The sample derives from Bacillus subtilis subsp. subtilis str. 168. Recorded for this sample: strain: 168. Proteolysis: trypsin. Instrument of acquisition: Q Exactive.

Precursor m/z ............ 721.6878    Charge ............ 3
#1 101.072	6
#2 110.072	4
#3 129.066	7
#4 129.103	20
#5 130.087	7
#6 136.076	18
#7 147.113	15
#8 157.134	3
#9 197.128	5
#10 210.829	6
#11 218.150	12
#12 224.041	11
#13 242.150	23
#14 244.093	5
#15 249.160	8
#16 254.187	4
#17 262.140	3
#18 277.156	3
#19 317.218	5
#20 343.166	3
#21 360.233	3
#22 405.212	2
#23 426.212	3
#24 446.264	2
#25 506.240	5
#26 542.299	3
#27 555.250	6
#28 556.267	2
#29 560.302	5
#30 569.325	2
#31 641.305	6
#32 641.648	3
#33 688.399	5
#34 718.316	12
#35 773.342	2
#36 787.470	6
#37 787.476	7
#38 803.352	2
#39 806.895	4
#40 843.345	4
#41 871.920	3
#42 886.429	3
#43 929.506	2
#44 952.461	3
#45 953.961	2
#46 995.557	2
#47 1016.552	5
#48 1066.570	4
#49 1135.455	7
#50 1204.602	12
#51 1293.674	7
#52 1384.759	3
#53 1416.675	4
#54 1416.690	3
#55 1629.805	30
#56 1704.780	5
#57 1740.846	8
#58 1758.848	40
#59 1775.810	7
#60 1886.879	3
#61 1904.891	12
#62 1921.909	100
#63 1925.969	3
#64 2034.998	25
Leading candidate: GAIYEGRPN(+0.98)GMNDVKNEVAK - fairly high
Modifications: deamidation on N9
Elemental formula: C91H147N27O32S
Precursor mass error: -0.5 ppm
Bond coverage: 13 of 19
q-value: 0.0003
Neutral mass: 2162.042 Da
What each peak is: [(101.072, "a2"), (129.066, "b2"), (129.103, "y1-H2O"), (130.087, "y1-NH3"), (136.076, "immonium Y"), (147.113, "y1"), (218.150, "y2"), (242.150, "b3"), (244.093, "int(NE)"), (249.160, "int(IY-CO)"), (277.156, "int(IY)"), (317.218, "y3"), (405.212, "b4"), (426.212, "int(GRPN(+0.98))"), (446.264, "y4"), (506.240, "int(YEGR)"), (542.299, "y5-H2O"), (560.302, "y5"), (641.305, "y17³⁺"), (688.399, "y6"), (787.470, "y7"), (806.895, "y15-NH3²⁺"), (952.461, "y17-H2O²⁺"), (1204.602, "y11"), (1416.675, "y13"), (1629.805, "y15"), (1740.846, "y16-H2O"), (1758.848, "y16"), (1904.891, "y17-NH3"), (1921.909, "y17"), (2034.998, "y18")]